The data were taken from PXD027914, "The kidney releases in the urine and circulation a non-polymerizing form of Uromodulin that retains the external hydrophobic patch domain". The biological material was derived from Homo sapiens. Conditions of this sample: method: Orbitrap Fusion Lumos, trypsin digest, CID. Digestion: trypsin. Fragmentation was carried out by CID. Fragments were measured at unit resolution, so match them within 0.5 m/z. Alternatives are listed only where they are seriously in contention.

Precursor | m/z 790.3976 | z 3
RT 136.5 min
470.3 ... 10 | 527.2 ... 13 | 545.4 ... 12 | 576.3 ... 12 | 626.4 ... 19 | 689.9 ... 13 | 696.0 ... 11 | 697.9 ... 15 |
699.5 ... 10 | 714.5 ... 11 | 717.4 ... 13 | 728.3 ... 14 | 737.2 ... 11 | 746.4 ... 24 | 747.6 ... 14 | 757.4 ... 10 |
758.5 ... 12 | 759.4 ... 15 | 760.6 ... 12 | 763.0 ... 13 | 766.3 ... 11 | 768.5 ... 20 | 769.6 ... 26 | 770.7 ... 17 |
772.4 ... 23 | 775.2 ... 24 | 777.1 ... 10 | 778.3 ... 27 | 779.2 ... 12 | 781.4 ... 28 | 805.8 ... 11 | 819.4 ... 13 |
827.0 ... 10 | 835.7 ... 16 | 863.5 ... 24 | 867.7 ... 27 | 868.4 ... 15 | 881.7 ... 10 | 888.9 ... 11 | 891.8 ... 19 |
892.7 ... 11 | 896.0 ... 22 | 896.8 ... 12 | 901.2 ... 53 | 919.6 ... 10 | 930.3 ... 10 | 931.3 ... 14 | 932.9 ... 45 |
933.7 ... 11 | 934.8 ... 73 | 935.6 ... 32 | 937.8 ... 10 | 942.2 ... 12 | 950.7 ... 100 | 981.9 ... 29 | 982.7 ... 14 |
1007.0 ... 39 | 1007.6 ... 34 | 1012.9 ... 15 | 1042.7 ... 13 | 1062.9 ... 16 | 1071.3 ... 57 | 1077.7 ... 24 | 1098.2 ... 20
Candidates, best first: {"DLGAIVYC(+57.02)VGVKDFN(+0.98)ETQLAR": "highly likely"}
Modifications: carbamidomethylation on C8 and deamidation on N15; Precursor error: -1.0 ppm; Share of listed intensity explained: 33%; Source protein: Anthrax toxin receptor 1 (ANTXR1, Q9H6X2); Residues: 170-190; Protein's organism: Homo sapiens; Precursor neutral mass: 2368.171 Da
Fragment matches:
470.3 ... 10 [b5] | 527.2 ... 13 [unknown] | 545.4 ... 12 [unknown] | 576.3 ... 12 [unknown] | 626.4 ... 19 [unknown] | 689.9 ... 13 [y12^2+] | 696.0 ... 11 [b13^2+] | 697.9 ... 15 [unknown] |
699.5 ... 10 [unknown] | 714.5 ... 11 [unknown] | 717.4 ... 13 [y6] | 728.3 ... 14 [unknown] | 737.2 ... 11 [unknown] | 746.4 ... 24 [unknown] | 747.6 ... 14 [unknown] | 757.4 ... 10 [unknown] |
758.5 ... 12 [unknown] | 759.4 ... 15 [unknown] | 760.6 ... 12 [unknown] | 763.0 ... 13 [unknown] | 766.3 ... 11 [unknown] | 768.5 ... 20 [unknown] | 769.6 ... 26 [b14^2+] | 770.7 ... 17 [unknown] |
772.4 ... 23 [unknown] | 775.2 ... 24 [unknown] | 777.1 ... 10 [unknown] | 778.3 ... 27 [unknown] | 779.2 ... 12 [unknown] | 781.4 ... 28 [unknown] | 805.8 ... 11 [unknown] | 819.4 ... 13 [y14^2+] |
827.0 ... 10 [b15^2+] | 835.7 ... 16 [unknown] | 863.5 ... 24 [unknown] | 867.7 ... 27 [unknown] | 868.4 ... 15 [unknown] | 881.7 ... 10 [unknown] | 888.9 ... 11 [unknown] | 891.8 ... 19 [unknown] |
892.7 ... 11 [unknown] | 896.0 ... 22 [unknown] | 896.8 ... 12 [unknown] | 901.2 ... 53 [y15^2+] | 919.6 ... 10 [unknown] | 930.3 ... 10 [unknown] | 931.3 ... 14 [unknown] | 932.9 ... 45 [b17-18^2+] |
933.7 ... 11 [unknown] | 934.8 ... 73 [unknown] | 935.6 ... 32 [unknown] | 937.8 ... 10 [unknown] | 942.2 ... 12 [unknown] | 950.7 ... 100 [y16^2+] | 981.9 ... 29 [unknown] | 982.7 ... 14 [unknown] |
1007.0 ... 39 [y17^2+] | 1007.6 ... 34 [unknown] | 1012.9 ... 15 [unknown] | 1042.7 ... 13 [y18^2+] | 1062.9 ... 16 [unknown] | 1071.3 ... 57 [y19^2+] | 1077.7 ... 24 [unknown] | 1098.2 ... 20 [b20^2+]